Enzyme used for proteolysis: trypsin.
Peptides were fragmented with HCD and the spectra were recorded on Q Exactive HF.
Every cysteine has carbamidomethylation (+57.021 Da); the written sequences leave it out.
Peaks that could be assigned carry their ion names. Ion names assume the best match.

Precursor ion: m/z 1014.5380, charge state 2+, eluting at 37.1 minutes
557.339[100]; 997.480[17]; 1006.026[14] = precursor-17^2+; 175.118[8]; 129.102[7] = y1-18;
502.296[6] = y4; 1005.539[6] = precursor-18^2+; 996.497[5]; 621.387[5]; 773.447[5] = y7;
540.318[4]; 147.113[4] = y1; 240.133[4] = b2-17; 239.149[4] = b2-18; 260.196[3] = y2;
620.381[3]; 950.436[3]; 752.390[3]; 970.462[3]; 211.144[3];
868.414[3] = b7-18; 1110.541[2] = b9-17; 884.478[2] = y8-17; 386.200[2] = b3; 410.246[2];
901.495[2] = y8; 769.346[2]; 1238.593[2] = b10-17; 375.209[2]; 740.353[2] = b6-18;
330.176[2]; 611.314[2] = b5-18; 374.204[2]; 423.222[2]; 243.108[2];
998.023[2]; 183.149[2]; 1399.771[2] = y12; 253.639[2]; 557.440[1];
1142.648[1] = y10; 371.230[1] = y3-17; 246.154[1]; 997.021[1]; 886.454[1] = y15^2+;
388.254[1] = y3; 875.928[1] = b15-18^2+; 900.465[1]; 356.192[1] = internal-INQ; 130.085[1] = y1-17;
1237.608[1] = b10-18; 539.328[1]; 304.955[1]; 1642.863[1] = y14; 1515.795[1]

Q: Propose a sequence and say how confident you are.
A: QKEKDEQQLQGTINQLK (prob. 0.99)

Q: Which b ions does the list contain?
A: b3.